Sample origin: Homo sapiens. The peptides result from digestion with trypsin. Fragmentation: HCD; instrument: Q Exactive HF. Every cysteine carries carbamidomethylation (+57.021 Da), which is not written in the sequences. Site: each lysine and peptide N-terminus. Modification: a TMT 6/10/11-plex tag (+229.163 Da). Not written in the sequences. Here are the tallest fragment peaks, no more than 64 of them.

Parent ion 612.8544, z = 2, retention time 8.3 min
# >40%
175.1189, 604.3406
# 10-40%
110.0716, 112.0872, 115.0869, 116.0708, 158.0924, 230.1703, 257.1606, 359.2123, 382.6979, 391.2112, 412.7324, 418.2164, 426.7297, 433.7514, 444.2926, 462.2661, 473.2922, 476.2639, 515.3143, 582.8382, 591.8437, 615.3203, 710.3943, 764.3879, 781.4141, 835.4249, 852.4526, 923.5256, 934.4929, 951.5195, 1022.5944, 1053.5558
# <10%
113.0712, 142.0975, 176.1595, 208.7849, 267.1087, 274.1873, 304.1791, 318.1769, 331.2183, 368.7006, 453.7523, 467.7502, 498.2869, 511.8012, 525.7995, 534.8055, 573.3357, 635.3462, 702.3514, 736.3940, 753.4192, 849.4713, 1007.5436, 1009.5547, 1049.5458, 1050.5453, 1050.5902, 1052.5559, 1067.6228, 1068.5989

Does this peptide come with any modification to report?
No, none.

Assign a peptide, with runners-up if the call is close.
- ERHEAVVR	firm

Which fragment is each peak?
mz,ion
110.0716,H immonium
112.0872,R-NH3 immonium
158.0924,y(1)-NH3
175.1189,y(1)
230.1703,cleaved tag
257.1606,y(2)-NH3
267.1087,int HE
274.1873,y(2)
331.2183,a(1)
359.2123,b(1)
382.6979,b(4)-NH3++
391.2112,b(4)++
418.2164,b(5)-NH3++
426.7297,b(5)++
433.7514,y(7)++
444.2926,y(4)
467.7502,b(6)-NH3++
476.2639,b(6)++
498.2869,b(2)-NH3
515.3143,b(2)
525.7995,b(7)++
573.3357,y(5)
604.3406,prec-NH3++
635.3462,b(3)-NH3
710.3943,y(6)
753.4192,a(4)
764.3879,b(4)-NH3
781.4141,b(4)
835.4249,b(5)-NH3
849.4713,y(7)-NH3
852.4526,b(5)
923.5256,a(6)
934.4929,b(6)-NH3
951.5195,b(6)
1022.5944,a(7)
1050.5902,b(7)

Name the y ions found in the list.
y1, y2, y4, y5, y6 and y7.

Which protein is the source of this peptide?
Ensconsin (MAP7, Q14244), residues 137 to 144.